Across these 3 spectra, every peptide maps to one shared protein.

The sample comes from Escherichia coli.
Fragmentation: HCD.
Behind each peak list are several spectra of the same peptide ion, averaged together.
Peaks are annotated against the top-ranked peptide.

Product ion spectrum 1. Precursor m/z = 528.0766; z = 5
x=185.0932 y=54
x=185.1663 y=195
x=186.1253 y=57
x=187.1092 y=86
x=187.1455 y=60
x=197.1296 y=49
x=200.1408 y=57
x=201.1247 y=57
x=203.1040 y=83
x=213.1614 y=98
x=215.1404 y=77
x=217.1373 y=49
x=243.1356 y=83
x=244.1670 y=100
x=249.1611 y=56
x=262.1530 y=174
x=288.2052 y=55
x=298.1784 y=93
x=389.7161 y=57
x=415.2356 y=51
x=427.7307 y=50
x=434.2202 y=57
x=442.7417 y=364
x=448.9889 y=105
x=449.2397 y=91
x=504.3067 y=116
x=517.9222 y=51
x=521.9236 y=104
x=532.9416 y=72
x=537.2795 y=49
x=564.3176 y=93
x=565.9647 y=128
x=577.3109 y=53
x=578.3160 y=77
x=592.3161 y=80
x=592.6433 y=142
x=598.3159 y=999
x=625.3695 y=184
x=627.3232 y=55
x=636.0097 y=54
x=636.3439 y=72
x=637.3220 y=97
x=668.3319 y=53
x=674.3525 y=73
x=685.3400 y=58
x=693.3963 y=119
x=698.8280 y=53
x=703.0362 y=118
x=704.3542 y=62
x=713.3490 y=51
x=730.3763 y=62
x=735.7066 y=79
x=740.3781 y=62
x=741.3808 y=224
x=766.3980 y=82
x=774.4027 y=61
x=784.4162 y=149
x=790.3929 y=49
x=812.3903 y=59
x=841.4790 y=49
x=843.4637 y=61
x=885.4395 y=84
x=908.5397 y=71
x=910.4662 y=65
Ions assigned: y2 +SR = 262.1530, y7^2 = 442.7417, y11^2 = 685.3400, y13^3 +AR = 532.9416, y14^3 +V = 565.9647, y15^3 +P = 598.3159, y16^3 +L = 636.0097, y18^3 +SN = 703.0362, y19^3 +D = 741.3808, y20^3 +V = 774.4027, b2 +TT = 203.1040, y13-NH3^2 = 790.3929, b2-H2O = 185.0932, b3-H2O = 298.1784, b7-H2O = 713.3490, int. IV-CO = 185.1663, int. TI-CO = 187.1455, int. PV = 197.1296, int. IV = 213.1614, int. TI = 215.1404, int. LE = 243.1356, y16^3+i = 636.3439
Top candidate: TTIVDSNLPVARPSWDHSRLESR
ID confidence: high

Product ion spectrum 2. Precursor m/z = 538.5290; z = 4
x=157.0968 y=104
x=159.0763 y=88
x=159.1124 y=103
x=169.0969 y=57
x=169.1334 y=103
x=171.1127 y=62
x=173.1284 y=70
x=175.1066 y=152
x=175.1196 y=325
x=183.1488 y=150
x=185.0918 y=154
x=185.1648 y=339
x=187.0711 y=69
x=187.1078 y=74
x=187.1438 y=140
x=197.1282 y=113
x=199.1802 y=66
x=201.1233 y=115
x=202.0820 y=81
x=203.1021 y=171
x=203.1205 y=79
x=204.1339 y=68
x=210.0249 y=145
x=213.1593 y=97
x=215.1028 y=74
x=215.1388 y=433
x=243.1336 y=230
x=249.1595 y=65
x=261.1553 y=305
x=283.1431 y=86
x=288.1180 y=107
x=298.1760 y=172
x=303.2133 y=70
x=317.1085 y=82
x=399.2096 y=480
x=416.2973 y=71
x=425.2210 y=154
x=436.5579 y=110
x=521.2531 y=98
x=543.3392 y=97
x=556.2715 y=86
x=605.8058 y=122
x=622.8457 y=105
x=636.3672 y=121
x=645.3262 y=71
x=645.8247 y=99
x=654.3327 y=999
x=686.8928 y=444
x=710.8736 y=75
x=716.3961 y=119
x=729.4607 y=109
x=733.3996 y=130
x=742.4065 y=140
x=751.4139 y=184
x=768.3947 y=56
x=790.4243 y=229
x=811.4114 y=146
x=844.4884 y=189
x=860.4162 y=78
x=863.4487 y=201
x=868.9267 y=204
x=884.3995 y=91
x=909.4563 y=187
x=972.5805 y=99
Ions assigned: y1 +R = 175.1196, y3 +HS = 399.2096, y7 = 884.3995, y9^2 +AR = 556.2715, y10^2 +V = 605.8058, y11^2 +P = 654.3327, y11^3 = 436.5579, y12^2 +L = 710.8736, y14^2 +SN = 811.4114, y15^2 +D = 868.9267, b2 +TT = 203.1021, y11-H2O^2 = 645.3262, y11-NH3^2 = 645.8247, y15-NH3^2 = 860.4162, y16-H2O^2 = 909.4563, b2-H2O = 185.0918, b3-H2O = 298.1760, a2 = 175.1066, int. DSN = 317.1085
Top candidate: TTIVDSNLPVARPSWDHSR
ID confidence: high

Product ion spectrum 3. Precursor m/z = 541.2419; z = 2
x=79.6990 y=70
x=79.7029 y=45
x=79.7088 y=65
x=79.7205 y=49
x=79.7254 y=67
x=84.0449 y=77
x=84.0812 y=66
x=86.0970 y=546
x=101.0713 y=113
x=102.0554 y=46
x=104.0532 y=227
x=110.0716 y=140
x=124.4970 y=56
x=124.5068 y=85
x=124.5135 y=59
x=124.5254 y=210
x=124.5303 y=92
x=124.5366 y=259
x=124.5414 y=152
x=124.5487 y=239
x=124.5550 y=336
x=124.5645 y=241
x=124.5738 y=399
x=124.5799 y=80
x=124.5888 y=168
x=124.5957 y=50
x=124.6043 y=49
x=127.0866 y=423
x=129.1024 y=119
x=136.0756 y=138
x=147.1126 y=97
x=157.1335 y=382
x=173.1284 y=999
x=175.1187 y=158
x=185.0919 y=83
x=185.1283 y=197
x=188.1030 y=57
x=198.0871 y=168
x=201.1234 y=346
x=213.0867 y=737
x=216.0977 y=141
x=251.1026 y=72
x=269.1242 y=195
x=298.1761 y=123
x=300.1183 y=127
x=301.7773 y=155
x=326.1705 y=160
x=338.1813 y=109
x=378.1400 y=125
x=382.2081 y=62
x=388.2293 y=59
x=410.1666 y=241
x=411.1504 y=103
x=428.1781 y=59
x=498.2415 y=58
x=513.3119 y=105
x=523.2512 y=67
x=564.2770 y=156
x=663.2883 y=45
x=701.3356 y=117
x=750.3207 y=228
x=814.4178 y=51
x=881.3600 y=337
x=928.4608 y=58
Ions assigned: y1 +R = 175.1187, y3 +NV = 388.2293, y5 +C(+57.02)D = 663.2883, y6 +S = 750.3207, y7 +M = 881.3600, b2 +TV = 201.1234, a2 = 173.1284, M immonium = 104.0532
Top candidate: TVMSC(+57.02)DNVR
ID confidence: high

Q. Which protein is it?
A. D-mannonate oxidoreductase (uxuB, P39160).

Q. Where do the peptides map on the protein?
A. TTIVDSNLPVARPSWDHSR (2-20), TTIVDSNLPVARPSWDHSRLESR (2-24), TVMSCDNVR (181-189).

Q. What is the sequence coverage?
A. Together they cover 32 out of 486 residues (7%).